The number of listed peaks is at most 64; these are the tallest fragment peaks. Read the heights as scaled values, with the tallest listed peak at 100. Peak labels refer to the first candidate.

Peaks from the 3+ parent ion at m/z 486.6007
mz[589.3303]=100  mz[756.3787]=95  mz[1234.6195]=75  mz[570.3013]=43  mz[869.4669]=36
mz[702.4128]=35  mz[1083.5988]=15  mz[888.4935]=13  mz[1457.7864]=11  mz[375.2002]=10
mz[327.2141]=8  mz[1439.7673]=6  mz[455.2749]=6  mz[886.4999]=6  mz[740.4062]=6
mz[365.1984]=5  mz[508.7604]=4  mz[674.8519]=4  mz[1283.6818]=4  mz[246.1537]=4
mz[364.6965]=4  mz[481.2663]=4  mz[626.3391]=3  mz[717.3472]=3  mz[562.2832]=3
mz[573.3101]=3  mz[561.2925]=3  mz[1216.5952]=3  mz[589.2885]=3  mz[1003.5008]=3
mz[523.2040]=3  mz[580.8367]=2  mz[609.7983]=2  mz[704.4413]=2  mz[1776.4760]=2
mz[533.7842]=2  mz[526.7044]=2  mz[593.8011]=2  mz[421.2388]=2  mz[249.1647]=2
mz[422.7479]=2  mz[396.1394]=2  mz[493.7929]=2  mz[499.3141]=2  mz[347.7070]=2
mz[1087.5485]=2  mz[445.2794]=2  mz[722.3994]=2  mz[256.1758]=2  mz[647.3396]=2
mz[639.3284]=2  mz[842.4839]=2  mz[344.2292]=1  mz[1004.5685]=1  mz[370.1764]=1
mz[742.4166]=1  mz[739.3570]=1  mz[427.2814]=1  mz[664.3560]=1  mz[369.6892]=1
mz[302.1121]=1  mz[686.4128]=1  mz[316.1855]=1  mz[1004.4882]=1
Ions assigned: 246.1537 is y2 +AR | 375.2002 is y3 +E | 589.3303 is y4 +K[hydroxyisobutyryl] | 702.4128 is y5 +L | 888.4935 is y6 +W | 1003.5008 is y7 +D | 256.1758 is b2 +RV | 327.2141 is b3 +A | 455.2749 is b4 +Q | 570.3013 is b5 +D | 756.3787 is b6 +W | 869.4669 is b7 +L | 1083.5988 is b8 +K[hydroxyisobutyryl] | 1283.6818 is b10 +EA | 739.3570 is b6-NH3 | 369.6892 is b6-H2O(2+) | 370.1764 is b6-NH3(2+) | 533.7842 is b8-NH3(2+) | 1457.7864 is p | 302.1121 is internal-DW
Best candidate: RVAQDWLK[hydroxyisobutyryl]EAR (0.90)
Chemical formula: C64H104N20O19
Backbone bonds with an ion: 9 of 10
Protein: MICOS complex subunit Mic60 (Immt, Q8CAQ8)
Position in protein: 718-728
Taxon: Mus musculus
Order taken from the database: R1-V2

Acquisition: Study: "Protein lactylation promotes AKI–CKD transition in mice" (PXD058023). Sampled organism(s): Mus musculus. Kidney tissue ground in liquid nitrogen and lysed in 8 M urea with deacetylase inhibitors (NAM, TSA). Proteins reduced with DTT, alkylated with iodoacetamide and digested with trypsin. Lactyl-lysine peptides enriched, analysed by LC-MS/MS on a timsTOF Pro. The sample: material: kidney. The protease used was trypsin. Acquired on timsTOF Pro. The peak lists were processed by MaxQuant, which moves fragments of known charge to their 1+ m/z.